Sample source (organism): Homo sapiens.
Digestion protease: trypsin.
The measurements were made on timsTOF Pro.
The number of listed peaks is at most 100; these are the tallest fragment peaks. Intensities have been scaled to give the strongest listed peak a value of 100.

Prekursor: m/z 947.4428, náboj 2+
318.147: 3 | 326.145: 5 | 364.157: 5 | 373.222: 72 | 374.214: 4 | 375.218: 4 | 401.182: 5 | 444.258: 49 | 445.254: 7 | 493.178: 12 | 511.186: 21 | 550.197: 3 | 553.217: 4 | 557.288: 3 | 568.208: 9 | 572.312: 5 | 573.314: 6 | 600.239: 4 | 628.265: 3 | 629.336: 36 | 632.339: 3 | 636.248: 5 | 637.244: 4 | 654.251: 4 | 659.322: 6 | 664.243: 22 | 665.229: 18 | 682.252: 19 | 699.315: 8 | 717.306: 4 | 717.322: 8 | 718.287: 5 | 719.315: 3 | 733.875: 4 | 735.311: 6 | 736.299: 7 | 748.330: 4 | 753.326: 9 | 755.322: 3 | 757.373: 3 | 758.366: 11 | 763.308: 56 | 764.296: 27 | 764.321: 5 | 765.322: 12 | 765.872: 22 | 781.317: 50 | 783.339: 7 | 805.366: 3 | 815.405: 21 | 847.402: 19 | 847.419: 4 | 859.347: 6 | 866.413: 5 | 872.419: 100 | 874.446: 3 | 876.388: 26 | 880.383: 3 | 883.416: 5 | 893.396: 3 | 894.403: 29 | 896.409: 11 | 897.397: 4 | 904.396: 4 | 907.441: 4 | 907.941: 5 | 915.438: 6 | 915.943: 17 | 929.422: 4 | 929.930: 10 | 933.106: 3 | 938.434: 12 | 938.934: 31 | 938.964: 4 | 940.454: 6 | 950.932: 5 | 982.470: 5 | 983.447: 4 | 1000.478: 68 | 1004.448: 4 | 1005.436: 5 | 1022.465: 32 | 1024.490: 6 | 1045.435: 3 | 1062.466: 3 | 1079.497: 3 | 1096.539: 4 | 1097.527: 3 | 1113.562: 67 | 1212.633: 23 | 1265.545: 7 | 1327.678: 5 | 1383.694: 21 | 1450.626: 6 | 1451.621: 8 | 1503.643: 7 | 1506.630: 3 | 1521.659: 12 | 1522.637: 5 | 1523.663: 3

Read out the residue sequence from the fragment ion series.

The neutral mass calculated from the precursor m/z 947.4428 and charge 2+ is 1892.871 Da.

y ions in order from the C-terminus, measured from water plus a proton (19.018):
y 373.222: +354.204 = a gap (residues unknown)
y 444.258: +71.036 = A
y 572.312: +128.054 = Q
y 629.336: +57.024 = G
y 758.366: +129.030 = E
y 815.405: +57.039 = G
y 872.419: +57.014 = G
y 1000.478: +128.059 = Q
y 1113.562: +113.084 = L/I
y 1212.633: +99.071 = V
y 1383.694: +171.061 = tentatively G + N, order unknown
Last y -> MH+ (whole peptide): 510.18 = a gap (residues unknown)

b ladder as read from the N-terminus, with a proton (1.007) as the base:
b 364.157: +363.150 = a gap (residues unknown)
b 511.186: +147.029 = M(+15.99)
b 568.208: +57.022 = G
b 682.252: +114.044 = N
b 781.317: +99.065 = V
b 894.403: +113.086 = L/I
b 1022.465: +128.062 = Q
b 1079.497: +57.032 = G
b 1265.545: +186.048 = tentatively A + D, or E + G, order unknown
b 1450.626: +185.081 = tentatively A + N, or G + Q, order unknown
b 1521.659: +71.033 = A
The gap from the last b ion to the whole peptide (MH+, less water) is 354.21, which corresponds to a gap (residues unknown)

Partial sequence: [363.150]M(ox)GNVLQGGEGQA[354.204]. Any L could be I.

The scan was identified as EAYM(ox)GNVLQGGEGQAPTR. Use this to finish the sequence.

363.150: EAY, 363.143 by calculation
354.204: PTR, 354.202 by calculation
The peptide's calculated mass is 1892.869 Da.

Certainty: 99%
Peak annotations: 373.22 y3; 444.26 y4; 572.31 y5; 629.34 y6; 758.37 y7; 815.41 y8; 872.42 y9; 1000.48 y10; 1113.56 y11; 557.29 y11²⁺; 1212.63 y12; 1383.69 y14; 765.87 y15²⁺; 847.40 y16²⁺; 364.16 b3; 511.19 b4; 568.21 b5; 682.25 b6; 781.32 b7; 894.40 b8; 1022.47 b9; 1079.50 b10; 1265.55 b12; 1450.63 b14; 1521.66 b15; 982.47 y10-H2O; 983.45 y10-NH3; 1096.54 y11-NH3; 733.88 y15-CH4SO²⁺; 493.18 b4-H2O; 550.20 b5-H2O; 664.24 b6-H2O; 665.23 b6-NH3; 717.32 b7-CH4SO; 763.31 b7-H2O; 764.30 b7-NH3; 876.39 b8-H2O; 1004.45 b9-H2O; 1005.44 b9-NH3; 1062.47 b10-NH3; 1503.64 b15-H2O; 654.25 a6; 753.33 a7; 866.41 a8; 915.44 precursor-CH4SO²⁺; 938.43 precursor-H2O²⁺; 938.93 precursor-NH3²⁺; 1451.62 b14 M+1